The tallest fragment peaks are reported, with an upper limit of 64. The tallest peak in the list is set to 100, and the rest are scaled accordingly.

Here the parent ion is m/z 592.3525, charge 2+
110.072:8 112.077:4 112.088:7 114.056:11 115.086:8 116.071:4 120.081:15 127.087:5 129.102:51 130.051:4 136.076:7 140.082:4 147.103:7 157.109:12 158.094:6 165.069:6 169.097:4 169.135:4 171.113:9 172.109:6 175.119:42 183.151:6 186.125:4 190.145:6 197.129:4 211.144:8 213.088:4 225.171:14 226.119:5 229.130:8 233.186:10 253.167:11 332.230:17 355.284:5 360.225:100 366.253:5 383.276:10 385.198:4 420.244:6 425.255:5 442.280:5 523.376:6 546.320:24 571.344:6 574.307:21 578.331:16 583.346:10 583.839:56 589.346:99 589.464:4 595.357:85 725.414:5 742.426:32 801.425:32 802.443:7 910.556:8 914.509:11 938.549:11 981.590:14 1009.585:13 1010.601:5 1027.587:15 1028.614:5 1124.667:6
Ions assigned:
m/z 175.12: y1 +R
m/z 442.28: y4 +PVA
m/z 589.35: y5 +F
m/z 801.43: y7 +PD
m/z 914.51: y8 +I
m/z 1027.59: y9 +L
m/z 383.28: b3 +RLI
m/z 595.36: b5 +PD
m/z 742.43: b6 +F
m/z 420.24: b7 2+ +P
m/z 938.55: b8 +V
m/z 1009.59: b9 +A
m/z 157.11: y1-H2O
m/z 158.09: y1-NH3
m/z 229.13: y2-NH3
m/z 425.26: y4-NH3
m/z 253.17: b2-NH3
m/z 366.25: b3-NH3
m/z 578.33: b5-NH3
m/z 355.28: a3
m/z 910.56: a8
m/z 981.59: a9
m/z 583.35: p-H2O 2+
m/z 583.84: p-NH3 2+
m/z 169.14: int PV-CO
m/z 171.11: int VA
m/z 183.15: int IP-CO
m/z 197.13: int PV
m/z 211.14: int IP
m/z 213.09: int PD
m/z 112.09: immonium R-NH3
m/z 120.08: immonium F
ID: RLIPDFPVAR [0.99]
Mods: none; Formula: C55H90N16O13; Theoretical neutral mass: 1182.6873 Da; Precursor mass error: +2.6 ppm; Backbone bonds with an ion: 8 of 9; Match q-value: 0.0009; Protein match: ATPase WRNIP1 (WRNIP1, Q96S55); Organism: Homo sapiens; Measured neutral mass: 1182.690 Da; Order not shown by the fragments: P4-D5

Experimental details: The sample analysed here came from Homo sapiens. Recorded for this sample: strain: BT245; material: cells; genotype: H3K27M mutant (parental); health: diffuse midline glioma, H3K27-altered; treatment: untreated; medium: tumour stem medium; extract: HLA class I immunoprecipitation (W6/32). The peptides went into the measurement without being digested by a protease. Acquisition details: instrument Orbitrap Exploris 480, fragmentation HCD.